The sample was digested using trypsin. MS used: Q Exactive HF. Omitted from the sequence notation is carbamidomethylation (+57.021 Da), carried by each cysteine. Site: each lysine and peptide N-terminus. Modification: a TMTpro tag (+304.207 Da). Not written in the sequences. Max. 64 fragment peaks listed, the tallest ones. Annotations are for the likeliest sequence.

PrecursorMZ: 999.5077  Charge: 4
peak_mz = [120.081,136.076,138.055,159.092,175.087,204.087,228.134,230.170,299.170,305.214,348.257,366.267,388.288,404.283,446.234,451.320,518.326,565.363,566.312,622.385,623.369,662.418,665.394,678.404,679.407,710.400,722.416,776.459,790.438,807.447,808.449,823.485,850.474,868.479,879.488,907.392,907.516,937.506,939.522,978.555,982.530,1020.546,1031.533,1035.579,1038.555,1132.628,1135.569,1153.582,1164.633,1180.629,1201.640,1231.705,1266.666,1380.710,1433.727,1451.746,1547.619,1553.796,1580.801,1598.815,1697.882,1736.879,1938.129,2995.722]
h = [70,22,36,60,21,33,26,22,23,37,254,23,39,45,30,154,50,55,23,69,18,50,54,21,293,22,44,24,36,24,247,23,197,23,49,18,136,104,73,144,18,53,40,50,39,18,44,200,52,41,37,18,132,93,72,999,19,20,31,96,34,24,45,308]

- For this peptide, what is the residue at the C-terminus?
  Lysine (K)

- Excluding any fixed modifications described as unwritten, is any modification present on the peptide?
  Yes, it carries oxidation on M18.

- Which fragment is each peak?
  451.320  y1 +K
565.363  y2 +N
622.385  y3 +G
679.407  y4 +G
808.449  y5 +E
907.516  y6 +V
978.555  y7 +A
1164.633  y8 +W
404.283  b1 +V
518.326  b2 +N
665.394  b3 +F
722.416  b4 +G
850.474  b5 +Q
937.506  b6 +S
1038.555  b7 +T
1153.582  b8 +D
1266.666  b9 +L
1380.710  b10 +N
1451.746  b11 +A
1598.815  b12 +F
1697.882  b13 +V
790.438  y5-H2O
1020.546  b7-H2O
1135.569  b8-H2O
1433.727  b11-H2O
1580.801  b12-H2O
1736.879  b14-H2O
228.134  int. LN
299.170  int. LNA
120.081  immonium F
159.092  immonium W
305.214  whole tag

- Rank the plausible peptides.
  VNFGQSTDLNAFVGAVSM(+15.99)TAADSNLWAVEGGNK - 0.98

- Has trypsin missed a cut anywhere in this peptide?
  No site was missed.

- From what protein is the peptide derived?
  Prenylcysteine oxidase 1 (Pcyox1, Q99ML5), residues 223 to 255.